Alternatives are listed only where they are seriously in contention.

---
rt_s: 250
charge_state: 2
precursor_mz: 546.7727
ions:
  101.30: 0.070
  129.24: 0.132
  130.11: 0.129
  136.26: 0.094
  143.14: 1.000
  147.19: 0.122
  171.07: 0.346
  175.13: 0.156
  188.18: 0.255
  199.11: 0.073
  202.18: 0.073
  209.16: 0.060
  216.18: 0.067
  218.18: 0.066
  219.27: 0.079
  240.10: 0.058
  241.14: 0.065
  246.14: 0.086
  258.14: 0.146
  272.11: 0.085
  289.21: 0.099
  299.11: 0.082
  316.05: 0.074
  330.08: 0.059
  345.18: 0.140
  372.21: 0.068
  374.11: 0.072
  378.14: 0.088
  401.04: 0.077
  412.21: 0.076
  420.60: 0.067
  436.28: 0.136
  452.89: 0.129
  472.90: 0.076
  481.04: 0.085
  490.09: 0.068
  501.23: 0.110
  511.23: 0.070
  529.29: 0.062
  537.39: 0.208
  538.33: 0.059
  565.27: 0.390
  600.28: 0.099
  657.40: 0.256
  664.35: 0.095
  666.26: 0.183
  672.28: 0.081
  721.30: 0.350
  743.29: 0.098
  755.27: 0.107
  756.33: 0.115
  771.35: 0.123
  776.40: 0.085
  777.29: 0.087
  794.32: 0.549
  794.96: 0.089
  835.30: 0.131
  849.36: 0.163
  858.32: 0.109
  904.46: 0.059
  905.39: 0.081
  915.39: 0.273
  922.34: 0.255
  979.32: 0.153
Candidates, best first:
* IGSNGVEM(ox)AAK [0.99]
Modified residues: oxidation on M8 | Formula: C44H77N13O17S | Theoretical neutral mass: 1091.5281 Da | Cleavages seen: 10 of 10 | Observed mass: 1091.531 Da | Stretches of unproven order: none
Fragment assignments:
| m/z | ion |
|---|---|
| 143.14 | a2 |
| 147.19 | y1 |
| 171.07 | b2 |
| 218.18 | y2 |
| 240.10 | b3-H2O |
| 241.14 | b3-NH3 |
| 258.14 | b3 |
| 272.11 | y3-NH3 |
| 289.21 | y3 |
| 372.21 | b4 |
| 412.21 | b5-NH3 |
| 436.28 | y4 |
| 511.23 | b6-NH3 |
| 565.27 | y5 |
| 657.40 | b7 |
| 664.35 | y6 |
| 721.30 | y7 |
| 835.30 | y8 |
| 858.32 | b9-NH3 |
| 904.46 | y9-H2O |
| 905.39 | y9-NH3 |
| 922.34 | y9 |
| 979.32 | y10 |

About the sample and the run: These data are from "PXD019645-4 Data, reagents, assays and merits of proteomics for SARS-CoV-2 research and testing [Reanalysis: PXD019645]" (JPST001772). Cleavage enzyme: trypsin. Acquisition instrument: Orbitrap Fusion Lumos. Fragment tolerance: 0.5 m/z.